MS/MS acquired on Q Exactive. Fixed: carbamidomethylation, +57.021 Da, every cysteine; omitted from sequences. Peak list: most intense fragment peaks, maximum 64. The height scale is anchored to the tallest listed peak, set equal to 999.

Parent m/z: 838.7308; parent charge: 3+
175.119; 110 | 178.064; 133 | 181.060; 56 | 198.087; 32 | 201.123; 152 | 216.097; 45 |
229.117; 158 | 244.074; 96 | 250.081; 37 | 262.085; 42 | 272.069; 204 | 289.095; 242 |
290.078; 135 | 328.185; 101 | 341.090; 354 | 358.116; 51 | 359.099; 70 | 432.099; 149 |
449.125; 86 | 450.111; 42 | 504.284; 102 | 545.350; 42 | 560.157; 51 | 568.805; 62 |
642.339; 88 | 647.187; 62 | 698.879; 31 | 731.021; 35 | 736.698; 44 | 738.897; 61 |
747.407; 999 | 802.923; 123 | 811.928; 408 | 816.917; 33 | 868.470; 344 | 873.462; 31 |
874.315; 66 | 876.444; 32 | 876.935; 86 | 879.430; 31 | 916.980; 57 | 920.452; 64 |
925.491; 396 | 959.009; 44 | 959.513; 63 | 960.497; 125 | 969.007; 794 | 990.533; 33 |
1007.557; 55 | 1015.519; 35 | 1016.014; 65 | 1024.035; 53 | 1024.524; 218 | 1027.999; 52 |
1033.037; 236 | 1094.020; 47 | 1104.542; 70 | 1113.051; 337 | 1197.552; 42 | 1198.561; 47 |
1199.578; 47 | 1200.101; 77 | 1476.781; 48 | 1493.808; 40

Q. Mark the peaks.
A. y1 +R (175.119), y4 +TLR (545.350), y8 (1007.557), y8^2 (504.284), y9^2 +E (568.805), y10^2 +F (642.339), y11^2 +L (698.879), y12 +P (1493.808), y12^2 (747.407), y13^2 +E (811.928), y14^2 +L (868.470), y15^2 +N (925.491), y16^2 +S (969.007), b2 +QC (289.095), b3 +C (449.125), y8-17 (990.533), y12-17 (1476.781), y12-17^2 (738.897), y13-18^2 (802.923), y15-17^2 (916.980), y16-17^2 (960.497), y17-18^2 (1024.524), y18-18^2 (1104.542), b2-17 (272.069), b3-17 (432.099), b4-18 (560.157), b5-18 (647.187), b7-18 (874.315), internal-CE-28 (262.085), internal-CE (290.078), internal-CCE (450.111)

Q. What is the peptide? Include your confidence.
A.
#1 QCCESNLEPLFEGYIETLRR: 0.99

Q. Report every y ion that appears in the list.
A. y1, y4, y8, y9, y10, y11, y12, y13, y14, y15 and y16.

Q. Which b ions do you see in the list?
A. b2 and b3.

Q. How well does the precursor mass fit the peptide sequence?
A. A theoretical m/z of 838.7299 puts the error at +1.1 ppm.